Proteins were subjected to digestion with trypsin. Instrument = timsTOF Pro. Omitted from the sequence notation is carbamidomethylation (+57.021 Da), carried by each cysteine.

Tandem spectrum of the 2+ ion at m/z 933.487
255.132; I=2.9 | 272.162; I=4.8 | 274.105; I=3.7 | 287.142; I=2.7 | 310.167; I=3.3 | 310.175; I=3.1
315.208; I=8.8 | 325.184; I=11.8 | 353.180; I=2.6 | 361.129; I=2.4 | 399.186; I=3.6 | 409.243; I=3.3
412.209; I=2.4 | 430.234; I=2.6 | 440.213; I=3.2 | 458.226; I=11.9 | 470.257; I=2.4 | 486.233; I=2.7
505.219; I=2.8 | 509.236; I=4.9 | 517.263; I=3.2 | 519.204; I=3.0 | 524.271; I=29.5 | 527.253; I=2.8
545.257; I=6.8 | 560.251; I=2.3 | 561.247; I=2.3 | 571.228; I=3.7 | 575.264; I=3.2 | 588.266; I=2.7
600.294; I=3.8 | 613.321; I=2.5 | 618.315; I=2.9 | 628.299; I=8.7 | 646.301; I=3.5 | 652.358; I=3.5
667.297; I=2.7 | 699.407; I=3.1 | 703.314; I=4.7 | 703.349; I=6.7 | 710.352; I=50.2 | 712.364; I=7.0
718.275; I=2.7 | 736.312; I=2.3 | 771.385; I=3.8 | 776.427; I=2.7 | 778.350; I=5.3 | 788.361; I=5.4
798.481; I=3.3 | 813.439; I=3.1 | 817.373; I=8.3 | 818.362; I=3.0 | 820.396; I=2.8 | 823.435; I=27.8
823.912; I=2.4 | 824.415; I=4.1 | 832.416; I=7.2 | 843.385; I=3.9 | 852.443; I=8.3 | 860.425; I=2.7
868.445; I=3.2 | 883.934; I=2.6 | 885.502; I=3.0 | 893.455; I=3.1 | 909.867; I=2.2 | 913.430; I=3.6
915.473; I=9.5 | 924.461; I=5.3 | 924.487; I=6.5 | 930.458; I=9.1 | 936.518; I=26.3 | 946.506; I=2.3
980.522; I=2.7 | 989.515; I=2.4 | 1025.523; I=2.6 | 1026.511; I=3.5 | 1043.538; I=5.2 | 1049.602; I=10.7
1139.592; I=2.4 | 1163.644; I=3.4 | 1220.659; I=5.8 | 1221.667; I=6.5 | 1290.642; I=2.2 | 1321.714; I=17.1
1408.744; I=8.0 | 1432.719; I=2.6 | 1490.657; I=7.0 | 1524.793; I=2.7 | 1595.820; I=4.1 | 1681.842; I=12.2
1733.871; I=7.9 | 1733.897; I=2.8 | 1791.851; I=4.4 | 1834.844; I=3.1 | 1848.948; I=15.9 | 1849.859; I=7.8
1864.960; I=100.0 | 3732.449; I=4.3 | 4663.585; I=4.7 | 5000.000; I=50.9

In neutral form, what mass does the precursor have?
First m/z − 1.00728, then × 2: 1864.959 Da.

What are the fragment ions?
272.162  b3
274.105  internal SAD
310.175  y2
325.184  b4-H2O
409.243  y3
440.213  b5-H2O
458.226  b5
517.263  a6
524.271  y4
527.253  b6-H2O
545.257  b6
628.299  b7-H2O
646.301  b7
652.358  y11-H2O(2+)
703.314  b8
710.352  y5
817.373  b9
823.435  y6
832.416  y15-H2O(2+)
913.430  b10-NH3
924.487  prec-H2O(2+)
930.458  b10
936.518  y7
1025.523  b11-H2O
1026.511  b11-NH3
1043.538  b11
1049.602  y8
1139.592  b12-NH3
1163.644  y9
1220.659  y10
1221.667  y10+i
1321.714  y11
1408.744  y12
1681.842  y15

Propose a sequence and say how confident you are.
LASADSTGNILIWDVYK
Assignment confidence: very high, 99%
Alternatives: none close